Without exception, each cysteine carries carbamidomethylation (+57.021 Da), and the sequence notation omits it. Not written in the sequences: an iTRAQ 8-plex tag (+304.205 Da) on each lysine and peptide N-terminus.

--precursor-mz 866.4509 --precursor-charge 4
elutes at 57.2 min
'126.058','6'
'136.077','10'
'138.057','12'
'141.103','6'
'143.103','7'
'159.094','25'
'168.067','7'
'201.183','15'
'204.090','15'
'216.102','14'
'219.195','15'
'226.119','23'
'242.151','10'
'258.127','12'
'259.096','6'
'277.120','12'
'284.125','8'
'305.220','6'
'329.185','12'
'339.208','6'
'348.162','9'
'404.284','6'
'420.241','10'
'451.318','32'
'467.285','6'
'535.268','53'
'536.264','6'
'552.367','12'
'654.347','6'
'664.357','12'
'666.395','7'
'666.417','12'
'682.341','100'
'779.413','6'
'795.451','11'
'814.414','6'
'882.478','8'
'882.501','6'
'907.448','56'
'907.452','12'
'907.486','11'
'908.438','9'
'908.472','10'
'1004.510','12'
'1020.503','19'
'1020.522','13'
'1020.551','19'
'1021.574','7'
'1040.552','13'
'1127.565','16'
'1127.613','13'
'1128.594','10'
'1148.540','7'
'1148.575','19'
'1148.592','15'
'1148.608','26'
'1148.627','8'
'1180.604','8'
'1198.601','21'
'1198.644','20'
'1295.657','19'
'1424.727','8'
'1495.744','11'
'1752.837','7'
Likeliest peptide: DDFPQLQFEAAWALTNIASGTSENTK, firm
Elemental formula: C140[13C]14H236N38[15N]2O50
Theoretical neutral mass: 3461.7564 Da
Mass error: +5.2 ppm
Cleavages seen: 18 of 25
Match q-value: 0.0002
Fragment assignments: 451.32 -> y1 +K, 552.37 -> y2 +T, 666.42 -> y3 +N, 795.45 -> y4 +E, 882.48 -> y5 +S, 1040.55 -> y7 +GT, 1127.57 -> y8 +S, 1198.60 -> y9 +A, 420.24 -> b1 +D, 535.27 -> b2 +D, 682.34 -> b3 +F, 907.45 -> b5 +PQ, 1020.52 -> b6 +L, 1148.59 -> b7 +Q, 1295.66 -> b8 +F, 1424.73 -> b9 +E, 1495.74 -> b10 +A, 1752.84 -> b12 +AW, 1180.60 -> y9-H2O, 654.35 -> a3, 226.12 -> internal-PQ, 242.15 -> internal-QL, 277.12 -> internal-FE, 159.09 -> W immonium

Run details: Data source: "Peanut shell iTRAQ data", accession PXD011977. Species of origin: Arachis hypogaea. Proteins were proteolysed with trypsin. Source instrument: TripleTOF 5600.